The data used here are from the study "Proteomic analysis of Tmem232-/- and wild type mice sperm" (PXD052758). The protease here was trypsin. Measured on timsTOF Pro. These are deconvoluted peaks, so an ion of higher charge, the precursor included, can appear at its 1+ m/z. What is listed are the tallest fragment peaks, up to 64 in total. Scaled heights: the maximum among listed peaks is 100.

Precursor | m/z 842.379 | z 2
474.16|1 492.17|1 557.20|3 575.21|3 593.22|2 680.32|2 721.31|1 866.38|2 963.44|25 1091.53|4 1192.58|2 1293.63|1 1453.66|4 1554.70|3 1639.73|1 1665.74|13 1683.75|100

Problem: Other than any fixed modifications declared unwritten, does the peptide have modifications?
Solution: Yes, it bears carbamidomethylation on C3 and carbamidomethylation on C11.

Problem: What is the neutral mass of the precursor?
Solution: 1682.743 Da [(m/z − 1.00728) × 2].

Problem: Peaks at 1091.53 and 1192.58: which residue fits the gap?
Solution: Gap 101.05: threonine (T), residue mass 101.05.

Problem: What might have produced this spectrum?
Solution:
1) ETC(cam)TTKPGETC(cam)MIR 0.99

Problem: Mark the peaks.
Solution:
* 474.16 = b(4)-H2O
* 492.17 = b(4)
* 575.21 = b(5)-H2O
* 593.22 = b(5)
* 680.32 = y(5)
* 721.31 = b(6)
* 866.38 = y(7)
* 963.44 = y(8)
* 1091.53 = y(9)
* 1192.58 = y(10)
* 1293.63 = y(11)
* 1453.66 = y(12)
* 1554.70 = y(13)
* 1683.75 = precursor

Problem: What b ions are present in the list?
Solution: b4, b5 and b6.

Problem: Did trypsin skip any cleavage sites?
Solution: It has none.

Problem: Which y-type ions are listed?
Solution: y5, y7, y8, y9, y10, y11, y12 and y13.